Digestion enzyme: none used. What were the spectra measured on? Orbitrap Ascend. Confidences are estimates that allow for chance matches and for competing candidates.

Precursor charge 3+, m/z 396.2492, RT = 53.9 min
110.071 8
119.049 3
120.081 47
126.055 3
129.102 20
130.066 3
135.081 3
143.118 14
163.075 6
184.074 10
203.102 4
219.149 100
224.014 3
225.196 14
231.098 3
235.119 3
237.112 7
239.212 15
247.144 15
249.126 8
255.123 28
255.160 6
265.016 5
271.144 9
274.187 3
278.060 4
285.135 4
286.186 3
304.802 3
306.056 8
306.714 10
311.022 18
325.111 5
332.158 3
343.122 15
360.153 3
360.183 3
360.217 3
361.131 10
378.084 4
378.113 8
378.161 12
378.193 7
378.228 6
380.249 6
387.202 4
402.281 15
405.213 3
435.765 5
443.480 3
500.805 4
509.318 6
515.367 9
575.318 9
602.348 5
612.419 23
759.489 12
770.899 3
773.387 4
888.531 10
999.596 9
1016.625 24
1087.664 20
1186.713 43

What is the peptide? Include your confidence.
#1 GLKEFPIKRV (99%)

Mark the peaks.
imm F 120.081 | y(8) 1016.625 | y(5) 612.419 | y(3) 402.281 | a(2) 143.118 | y(6) 759.489 | y(5)²⁺ 306.714 | y(7) 888.531 | b(5) 575.318 | y(4) 515.367 | y(8)-NH3 999.596 | y(6)²⁺ 380.249 | y(7)-H2O²⁺ 435.765 | int. KEF-H2O 387.202 | int. KEF 405.213 | y(2) 274.187

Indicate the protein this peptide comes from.
Protein-arginine deiminase type-4 (PADI4, Q9UM07), residues 375 to 384.

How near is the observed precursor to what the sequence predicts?
The calculated m/z is 396.2484, so the error is +2.0 ppm.

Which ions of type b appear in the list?
b5.